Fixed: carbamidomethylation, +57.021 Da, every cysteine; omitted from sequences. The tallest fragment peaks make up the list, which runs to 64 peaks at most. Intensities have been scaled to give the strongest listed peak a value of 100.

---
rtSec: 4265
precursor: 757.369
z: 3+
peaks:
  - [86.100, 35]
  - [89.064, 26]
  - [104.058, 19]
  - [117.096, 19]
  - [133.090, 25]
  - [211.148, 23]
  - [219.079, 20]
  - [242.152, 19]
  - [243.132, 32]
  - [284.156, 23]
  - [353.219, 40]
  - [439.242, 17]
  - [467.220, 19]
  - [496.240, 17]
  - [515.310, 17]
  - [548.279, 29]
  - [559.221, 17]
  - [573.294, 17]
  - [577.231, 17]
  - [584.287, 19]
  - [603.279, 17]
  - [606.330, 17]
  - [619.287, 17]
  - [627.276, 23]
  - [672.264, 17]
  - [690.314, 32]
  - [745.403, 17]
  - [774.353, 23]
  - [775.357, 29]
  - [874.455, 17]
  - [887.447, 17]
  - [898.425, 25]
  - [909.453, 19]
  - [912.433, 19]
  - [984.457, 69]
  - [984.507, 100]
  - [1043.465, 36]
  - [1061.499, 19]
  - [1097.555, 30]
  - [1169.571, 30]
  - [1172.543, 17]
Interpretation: MDTQTLQNQIIPIFMSFDK, probable
Modified residues: none | Calculated monoisotopic mass: 2269.1123 Da | Bond coverage: 7 of 18 | Neutral mass: 2269.085 Da
Assignments: y4 496.240, y5 627.276, y6 774.353, y7 887.447, y9 1097.555, b5 577.231, b6 690.314, b5-H2O 559.221, b9-NH3 1043.465, a2 219.079

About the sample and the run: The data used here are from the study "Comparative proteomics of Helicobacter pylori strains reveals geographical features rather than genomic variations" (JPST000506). Conditions of this sample: organism: Helicobacter pylori. The peptides come from proteins digested with trypsin.